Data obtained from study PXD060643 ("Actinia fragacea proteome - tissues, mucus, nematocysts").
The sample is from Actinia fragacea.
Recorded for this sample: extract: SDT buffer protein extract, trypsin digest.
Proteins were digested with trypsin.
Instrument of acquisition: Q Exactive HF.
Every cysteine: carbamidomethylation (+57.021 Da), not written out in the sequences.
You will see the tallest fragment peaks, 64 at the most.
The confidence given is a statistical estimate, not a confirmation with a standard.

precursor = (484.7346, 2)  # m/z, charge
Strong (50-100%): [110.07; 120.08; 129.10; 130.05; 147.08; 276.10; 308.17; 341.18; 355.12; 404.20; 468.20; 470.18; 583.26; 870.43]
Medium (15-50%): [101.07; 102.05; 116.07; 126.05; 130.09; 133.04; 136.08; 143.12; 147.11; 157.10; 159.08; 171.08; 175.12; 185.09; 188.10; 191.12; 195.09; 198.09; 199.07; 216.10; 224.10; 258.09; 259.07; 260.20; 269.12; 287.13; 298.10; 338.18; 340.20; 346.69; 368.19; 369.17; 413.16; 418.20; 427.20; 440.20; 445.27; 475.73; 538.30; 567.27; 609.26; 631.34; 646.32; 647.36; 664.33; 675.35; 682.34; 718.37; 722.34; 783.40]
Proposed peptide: QSAVIGHCP
Assignment confidence: 0.99
Molecular formula: C40H65N13O13S
Precursor error: +0.1 ppm
Backbone bonds with an ion: 7 of 8
Specificity: one end was not made by the enzyme
Order taken from the database: Q1-S2
Labelled peaks: 101.07 -> a(1); 110.07 -> immonium H; 116.07 -> y(1); 133.04 -> immonium C(cam); 188.10 -> a(2); 198.09 -> b(2)-H2O; 199.07 -> b(2)-NH3; 216.10 -> b(2); 258.09 -> y(2)-H2O; 269.12 -> b(3)-H2O; 276.10 -> y(2); 287.13 -> b(3); 308.17 -> int(IGH); 338.18 -> b(7)-H2O 2+; 355.12 -> int(GHC); 368.19 -> b(4)-H2O; 369.17 -> b(4)-NH3; 413.16 -> y(3); 418.20 -> b(8)-H2O 2+; 427.20 -> b(8) 2+; 468.20 -> int(IGHC); 470.18 -> y(4); 475.73 -> precursor-H2O 2+; 538.30 -> b(6)-H2O; 583.26 -> y(5); 675.35 -> b(7)-H2O